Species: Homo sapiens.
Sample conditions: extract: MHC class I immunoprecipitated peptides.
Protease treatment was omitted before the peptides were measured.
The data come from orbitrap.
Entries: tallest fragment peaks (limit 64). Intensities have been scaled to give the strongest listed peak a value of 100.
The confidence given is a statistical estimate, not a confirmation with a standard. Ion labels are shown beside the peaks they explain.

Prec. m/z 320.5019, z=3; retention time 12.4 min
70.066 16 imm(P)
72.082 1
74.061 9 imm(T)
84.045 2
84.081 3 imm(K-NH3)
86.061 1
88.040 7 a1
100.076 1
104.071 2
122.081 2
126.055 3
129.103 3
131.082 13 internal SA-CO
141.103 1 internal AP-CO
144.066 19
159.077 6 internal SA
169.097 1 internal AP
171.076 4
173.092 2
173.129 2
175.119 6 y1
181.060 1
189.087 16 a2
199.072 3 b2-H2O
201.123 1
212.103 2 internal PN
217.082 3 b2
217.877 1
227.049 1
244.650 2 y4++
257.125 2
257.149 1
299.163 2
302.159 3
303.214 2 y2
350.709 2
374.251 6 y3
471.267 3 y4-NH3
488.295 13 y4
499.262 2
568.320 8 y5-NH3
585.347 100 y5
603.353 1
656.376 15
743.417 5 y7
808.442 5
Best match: DTSAPNAKR
Reliability: very strong
Chemical formula: C38H66N14O15; Mass error: +0.7 ppm; Explained intensity: 73%; Bond coverage: 6 of 8; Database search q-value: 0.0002; From protein: N(6)-adenosine-methyltransferase non-catalytic subunit METTL14 (METTL14, Q9HCE5); Observed mass: 958.484 Da; Order not shown by the fragments: D1-T2, S3-A4